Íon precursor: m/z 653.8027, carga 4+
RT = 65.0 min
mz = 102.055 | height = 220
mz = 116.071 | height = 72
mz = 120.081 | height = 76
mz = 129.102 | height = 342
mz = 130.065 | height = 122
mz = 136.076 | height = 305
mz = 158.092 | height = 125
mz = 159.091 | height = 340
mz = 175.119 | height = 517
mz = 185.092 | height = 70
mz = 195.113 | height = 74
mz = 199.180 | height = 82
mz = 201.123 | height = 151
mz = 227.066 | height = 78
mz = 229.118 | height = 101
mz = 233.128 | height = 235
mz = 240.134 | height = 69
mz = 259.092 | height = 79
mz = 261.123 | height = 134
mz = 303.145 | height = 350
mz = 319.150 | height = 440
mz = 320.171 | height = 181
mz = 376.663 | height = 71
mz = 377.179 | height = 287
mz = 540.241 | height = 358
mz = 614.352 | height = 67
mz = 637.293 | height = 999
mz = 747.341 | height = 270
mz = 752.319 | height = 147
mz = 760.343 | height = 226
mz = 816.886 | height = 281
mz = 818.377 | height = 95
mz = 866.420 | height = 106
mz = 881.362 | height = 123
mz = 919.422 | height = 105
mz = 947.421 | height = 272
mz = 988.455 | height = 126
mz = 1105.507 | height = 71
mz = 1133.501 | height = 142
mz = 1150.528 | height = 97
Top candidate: YRPAGSDAEWKEEIVEDPYSDR [0.99]
Elemental formula: C114H166N30O41; Monoisotopic mass: 2611.1827 Da; Share of listed intensity explained: 86%; Backbone bonds with an ion: 13 of 21; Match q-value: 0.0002; Measured neutral mass: 2611.182 Da; Order not fixed by the main ion series: Y1-R2, P3-D7, K11-E13, S20-D21
Ions assigned: [(102.055, "immonium E"), (136.076, "immonium Y"), (158.092, "y(1)-NH3"), (159.091, "immonium W"), (175.119, "y(1)"), (201.123, "int VE-CO"), (229.118, "int VE"), (233.128, "int PY-CO"), (259.092, "int EE"), (261.123, "int PY"), (303.145, "b(2)-NH3"), (319.150, "y(5)²⁺"), (320.171, "b(2)"), (376.663, "y(6)²⁺"), (377.179, "y(3)"), (540.241, "y(4)"), (637.293, "y(5)"), (747.341, "b(7)"), (752.319, "y(6)"), (760.343, "b(13)²⁺"), (816.886, "b(14)²⁺"), (818.377, "b(8)"), (866.420, "b(15)²⁺"), (881.362, "y(7)"), (919.422, "a(9)"), (947.421, "b(9)"), (988.455, "b(17)²⁺"), (1105.507, "a(10)"), (1133.501, "b(10)")]

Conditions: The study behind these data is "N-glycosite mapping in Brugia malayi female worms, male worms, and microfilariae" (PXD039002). The sample was obtained from Brugia malayi. The digestion used trypsin. MS/MS on Q Exactive, fragmentation by HCD.